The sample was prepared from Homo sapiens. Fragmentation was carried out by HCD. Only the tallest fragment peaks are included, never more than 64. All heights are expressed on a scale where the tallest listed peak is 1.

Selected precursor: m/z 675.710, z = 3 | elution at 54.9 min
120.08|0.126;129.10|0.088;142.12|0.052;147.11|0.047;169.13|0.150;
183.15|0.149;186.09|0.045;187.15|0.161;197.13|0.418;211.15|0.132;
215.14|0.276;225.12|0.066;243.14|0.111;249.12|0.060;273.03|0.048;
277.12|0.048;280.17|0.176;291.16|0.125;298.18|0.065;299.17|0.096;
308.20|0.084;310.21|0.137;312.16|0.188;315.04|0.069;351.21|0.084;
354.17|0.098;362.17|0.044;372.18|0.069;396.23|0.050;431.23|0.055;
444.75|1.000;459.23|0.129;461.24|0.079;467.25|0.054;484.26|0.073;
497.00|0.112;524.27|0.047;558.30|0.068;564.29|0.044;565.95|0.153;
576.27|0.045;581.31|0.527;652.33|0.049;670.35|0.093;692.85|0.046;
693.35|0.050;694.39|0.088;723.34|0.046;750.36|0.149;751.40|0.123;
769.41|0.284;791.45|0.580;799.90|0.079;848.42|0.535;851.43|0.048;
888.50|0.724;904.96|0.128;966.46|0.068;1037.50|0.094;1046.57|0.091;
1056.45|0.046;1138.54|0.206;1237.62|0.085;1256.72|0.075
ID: ELELGQVPLSAPPLPPRPD (almost certain, 99%)
Formula: C92H149N23O28
Matched intensity: 65%
Bond coverage: 10 of 18
Species: Homo sapiens
Observed mass: 2024.108 Da
Residues the ladder does not order: E1-L2, L4-Q6, P8-L9, S10-A11, P16-D19
Ion assignments: 169.13 [internal-VP-CO], 183.15 [internal-PL-CO], 186.09 [internal-GQ], 197.13 [internal-VP], 211.15 [internal-PL], 215.14 [a2], 225.12 [b2-H2O], 243.14 [b2], 280.17 [internal-PLS-H2O], 291.16 [y5 2+], 298.18 [internal-PLS], 299.17 [internal-LGQ], 308.20 [internal-PPL], 310.21 [internal-VPL], 354.17 [b3-H2O], 372.18 [b3], 396.23 [y7 2+], 444.75 [y8 2+], 467.25 [b4-H2O], 484.26 [y4], 524.27 [b5-H2O], 581.31 [y5], 652.33 [b6-H2O], 670.35 [b6], 694.39 [y6], 751.40 [b7-H2O], 769.41 [b7], 791.45 [y7], 888.50 [y8], 1046.57 [y10], 1256.72 [y12]